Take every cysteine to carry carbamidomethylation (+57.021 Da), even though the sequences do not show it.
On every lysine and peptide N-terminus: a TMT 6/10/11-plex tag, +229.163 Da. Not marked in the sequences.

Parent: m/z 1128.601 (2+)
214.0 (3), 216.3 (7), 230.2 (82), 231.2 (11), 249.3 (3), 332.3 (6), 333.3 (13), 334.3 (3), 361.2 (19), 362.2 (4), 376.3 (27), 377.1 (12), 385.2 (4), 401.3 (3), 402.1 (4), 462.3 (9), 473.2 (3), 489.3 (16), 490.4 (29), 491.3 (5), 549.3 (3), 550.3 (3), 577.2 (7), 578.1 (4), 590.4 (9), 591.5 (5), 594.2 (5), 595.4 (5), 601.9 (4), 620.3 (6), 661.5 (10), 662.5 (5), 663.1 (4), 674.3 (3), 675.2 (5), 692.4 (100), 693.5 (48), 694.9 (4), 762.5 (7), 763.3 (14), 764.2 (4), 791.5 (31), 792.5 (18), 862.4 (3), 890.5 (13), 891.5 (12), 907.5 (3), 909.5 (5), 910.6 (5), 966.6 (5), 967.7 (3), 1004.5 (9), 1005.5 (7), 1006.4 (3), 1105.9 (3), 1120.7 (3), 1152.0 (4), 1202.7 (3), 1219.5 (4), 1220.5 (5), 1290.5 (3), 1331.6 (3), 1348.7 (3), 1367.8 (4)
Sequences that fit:
1. MESDVVNTNAGFTATLK 99%
Molecular formula: C92[13C]8H164N22[15N]2O32S
Calculated mass: 2255.1873 Da
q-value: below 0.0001
Neutral mass: 2255.187 Da
Residues the ladder does not order: T8-N9
Labelled peaks: y1 = 376.3, y2 = 489.3, y3 = 590.4, y4 = 661.5, y5 = 762.5, y6 = 909.5, y7 = 966.6, b1 = 361.2, b2 = 490.4, b3 = 577.2, b4 = 692.4, b5 = 791.5, b6 = 890.5, b7 = 1004.5, b9 = 1219.5, y11-18 = 1348.7, b4-18 = 674.3, b9-17 = 1202.7, a1 = 333.3, a2 = 462.3, a3 = 549.3, a5 = 763.3, a6 = 862.4, b1 isotope = 362.2, b2 isotope = 491.3, y4 isotope = 662.5, b4 isotope = 693.5, b5 isotope = 792.5, y7 isotope = 967.7, b7 isotope = 1005.5

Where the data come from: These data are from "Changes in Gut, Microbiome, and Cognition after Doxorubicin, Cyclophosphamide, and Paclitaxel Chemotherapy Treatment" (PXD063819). Sampled organism(s): Mus musculus. Digestion was done with trypsin. Recorded on Orbitrap Eclipse. The fragment scans are low resolution (about ±0.5 m/z).